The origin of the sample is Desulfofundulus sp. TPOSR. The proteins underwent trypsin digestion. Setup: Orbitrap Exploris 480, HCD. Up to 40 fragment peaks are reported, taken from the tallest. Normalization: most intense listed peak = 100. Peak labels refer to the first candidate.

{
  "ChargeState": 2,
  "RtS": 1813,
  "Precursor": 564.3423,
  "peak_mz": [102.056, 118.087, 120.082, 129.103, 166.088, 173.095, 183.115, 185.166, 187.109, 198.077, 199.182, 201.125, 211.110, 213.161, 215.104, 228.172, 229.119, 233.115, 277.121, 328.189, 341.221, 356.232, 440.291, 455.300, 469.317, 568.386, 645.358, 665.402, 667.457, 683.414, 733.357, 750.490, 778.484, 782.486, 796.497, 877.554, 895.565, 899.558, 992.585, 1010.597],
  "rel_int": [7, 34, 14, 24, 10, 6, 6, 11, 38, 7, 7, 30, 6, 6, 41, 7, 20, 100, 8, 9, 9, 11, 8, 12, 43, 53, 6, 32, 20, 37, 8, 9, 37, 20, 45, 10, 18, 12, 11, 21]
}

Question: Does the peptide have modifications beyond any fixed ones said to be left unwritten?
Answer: No, none to report.

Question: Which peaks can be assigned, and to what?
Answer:
m/z 118.087: y_1 +V
m/z 233.115: y_2 +D
m/z 899.558: y_9
m/z 229.119: b_2 +EV
m/z 328.189: b_3 +V
m/z 683.414: b_7
m/z 796.497: b_8 +L
m/z 895.565: b_9 +V
m/z 1010.597: b_10 +D
m/z 215.104: y_2-H2O
m/z 782.486: y_8-H2O
m/z 211.110: b_2-H2O
m/z 665.402: b_7-H2O
m/z 778.484: b_8-H2O
m/z 877.554: b_9-H2O
m/z 992.585: b_10-H2O
m/z 102.056: a_1
m/z 201.125: a_2
m/z 185.166: internal LV-CO
m/z 213.161: internal LV
m/z 228.172: internal VK
m/z 341.221: internal GGLL
m/z 356.232: internal KGGL

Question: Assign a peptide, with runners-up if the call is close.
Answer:
1. EVVKGGLLVDV | almost certain

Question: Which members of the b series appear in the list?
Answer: b2, b3, b7, b8, b9 and b10.